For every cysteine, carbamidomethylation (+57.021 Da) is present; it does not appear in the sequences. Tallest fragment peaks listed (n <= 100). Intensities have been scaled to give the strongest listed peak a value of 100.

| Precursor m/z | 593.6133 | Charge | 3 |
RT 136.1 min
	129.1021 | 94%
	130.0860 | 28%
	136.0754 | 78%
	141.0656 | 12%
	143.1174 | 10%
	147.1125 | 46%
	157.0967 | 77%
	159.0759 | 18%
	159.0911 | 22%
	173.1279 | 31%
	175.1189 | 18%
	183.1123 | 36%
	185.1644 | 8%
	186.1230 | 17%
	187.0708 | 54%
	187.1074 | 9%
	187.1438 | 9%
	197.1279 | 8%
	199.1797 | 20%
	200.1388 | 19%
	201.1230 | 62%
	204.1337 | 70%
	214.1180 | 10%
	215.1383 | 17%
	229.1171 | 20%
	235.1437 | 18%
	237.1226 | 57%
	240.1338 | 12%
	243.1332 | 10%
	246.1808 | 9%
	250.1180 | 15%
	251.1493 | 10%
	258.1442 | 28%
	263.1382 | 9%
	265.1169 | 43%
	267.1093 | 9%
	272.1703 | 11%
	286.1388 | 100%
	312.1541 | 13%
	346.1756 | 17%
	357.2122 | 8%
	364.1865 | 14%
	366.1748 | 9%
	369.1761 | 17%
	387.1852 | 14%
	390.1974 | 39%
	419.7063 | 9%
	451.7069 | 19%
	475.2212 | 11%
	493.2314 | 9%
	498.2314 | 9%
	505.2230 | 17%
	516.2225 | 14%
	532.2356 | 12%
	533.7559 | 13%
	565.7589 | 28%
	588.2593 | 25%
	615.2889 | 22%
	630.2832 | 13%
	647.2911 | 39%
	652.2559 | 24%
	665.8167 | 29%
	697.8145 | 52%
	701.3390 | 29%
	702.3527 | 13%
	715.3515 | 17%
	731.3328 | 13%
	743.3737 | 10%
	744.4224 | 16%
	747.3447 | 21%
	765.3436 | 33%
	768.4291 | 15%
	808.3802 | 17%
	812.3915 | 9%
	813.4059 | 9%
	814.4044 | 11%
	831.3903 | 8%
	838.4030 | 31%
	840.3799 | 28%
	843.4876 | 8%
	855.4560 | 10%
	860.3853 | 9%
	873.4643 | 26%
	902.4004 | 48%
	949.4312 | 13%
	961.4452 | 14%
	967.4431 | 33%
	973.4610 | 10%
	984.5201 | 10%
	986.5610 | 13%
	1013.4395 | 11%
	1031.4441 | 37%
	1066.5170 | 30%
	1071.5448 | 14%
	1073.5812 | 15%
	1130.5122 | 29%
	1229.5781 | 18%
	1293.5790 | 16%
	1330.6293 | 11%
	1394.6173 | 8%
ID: VGEVTYVEHLM(+15.99)DGEGK, probability 0.99
Modifications: oxidation on M11 | Formula: C76H119N19O28S | Theoretical neutral mass: 1777.8193 Da | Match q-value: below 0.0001 | Protein: Heterogeneous nuclear ribonucleoprotein M (hnrnpm, F1R2E0) | Position in protein: 72-87 | Observed mass: 1777.818 Da | Stretches of unproven order: G13-E14
Peak labels: 129.10 (a2), 130.09 (y1-NH3), 136.08 (immonium Y), 147.11 (y1), 157.10 (b2), 159.08 (internal-GE-CO), 173.13 (internal-VT-CO), 183.11 (internal-VT-H2O), 186.12 (y2-H2O), 187.07 (internal-GE), 187.11 (y2-NH3), 201.12 (internal-VT), 204.13 (y2), 229.12 (internal-EV), 235.14 (internal-YV-CO), 237.12 (internal-TY-CO), 251.15 (internal-HL), 258.14 (a3), 263.14 (internal-YV), 265.12 (internal-TY), 267.11 (internal-EH), 286.14 (b3), 346.18 (internal-VTY-H2O), 364.19 (internal-VTY), 366.17 (internal-VEH), 387.19 (internal-GEVT), 390.20 (y4), 419.71 (y8-CH4SO^2), 451.71 (y8^2), 493.23 (internal-EVTY), 505.22 (y5), 516.22 (y9^2), 565.76 (y10^2), 588.26 (y6-CH4SO), 615.29 (y11-CH4SO^2), 647.29 (y11^2), 652.26 (y6), 665.82 (y12-CH4SO^2), 697.81 (y12^2), 715.35 (y13-CH4SO^2), 747.34 (y13^2), 765.34 (y7), 808.38 (y15-CH4SO^2), 838.40 (y8-CH4SO), 840.38 (y15^2), 902.40 (y8), 967.44 (y9-CH4SO), 1013.44 (y9-H2O), 1031.44 (y9), 1066.52 (y10-CH4SO), 1130.51 (y10), 1229.58 (y11-CH4SO), 1293.58 (y11), 1330.63 (y12-CH4SO), 1394.62 (y12)

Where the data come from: The sample under study is from Danio rerio. The proteins were cleaved with trypsin. The instrument was Q Exactive.